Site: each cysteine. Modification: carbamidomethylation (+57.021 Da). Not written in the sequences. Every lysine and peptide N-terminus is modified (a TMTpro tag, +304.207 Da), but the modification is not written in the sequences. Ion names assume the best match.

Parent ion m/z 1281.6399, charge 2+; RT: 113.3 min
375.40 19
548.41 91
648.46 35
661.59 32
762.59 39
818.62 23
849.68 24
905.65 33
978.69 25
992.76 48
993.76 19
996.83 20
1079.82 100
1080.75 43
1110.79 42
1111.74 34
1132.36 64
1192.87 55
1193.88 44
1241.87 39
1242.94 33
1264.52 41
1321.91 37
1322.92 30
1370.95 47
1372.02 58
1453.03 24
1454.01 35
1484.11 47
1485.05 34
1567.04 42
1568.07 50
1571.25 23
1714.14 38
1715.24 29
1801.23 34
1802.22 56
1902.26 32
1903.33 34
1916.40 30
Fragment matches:
| m/z | ion |
|---|---|
| 375.40 | y3 +LSR |
| 648.46 | y6 +SAD |
| 818.62 | y8 +GI |
| 905.65 | y9 +S |
| 992.76 | y10 +S |
| 1079.82 | y11 +S |
| 1192.87 | y12 +L |
| 1321.91 | y13 +E |
| 1453.03 | y14 +M |
| 1567.04 | y15 +N |
| 1714.14 | y16 +F |
| 1801.23 | y17 +S |
| 1902.26 | y18 +T |
| 548.41 | b2 +QD |
| 661.59 | b3 +L |
| 762.59 | b4 +T |
| 849.68 | b5 +S |
| 996.83 | b6 +F |
| 1110.79 | b7 +N |
| 1241.87 | b8 +M |
| 1370.95 | b9 +E |
| 1484.11 | b10 +L |
| 1571.25 | b11 +S |
| 1802.22 | b14 +SSG |
| 978.69 | b6-H2O |
| 993.76 | y10 M+1 |
| 1080.75 | y11 M+1 |
| 1111.74 | b7 M+1 |
| 1193.88 | y12 M+1 |
| 1242.94 | b8 M+1 |
| 1322.92 | y13 M+1 |
| 1485.05 | b10 M+1 |
| 1568.07 | y15 M+1 |
| 1715.24 | y16 M+1 |
| 1903.33 | y18 M+1 |
Candidates:
#1 QDLTSFNMELSSSGISADLSR - secure
Molecular formula: C101[13C]7H177N27[15N]2O40S; Precursor mass error: +1.9 ppm; Explained intensity: 86%; Backbone bonds with an ion: 15 of 20; From protein: Integrin alpha-L (ITGAL, P20701); Organism: Homo sapiens; Order not shown by the fragments: Q1-D2, S16-D18, L19-R21

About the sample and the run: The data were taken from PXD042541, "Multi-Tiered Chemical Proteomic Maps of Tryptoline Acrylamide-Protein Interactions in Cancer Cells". Sample origin: Homo sapiens. The sample: strain: Ramos; material: cells. The sample was digested using trypsin. Spectra were acquired by CID fragmentation. Expect fragment mass errors of up to 0.5 m/z.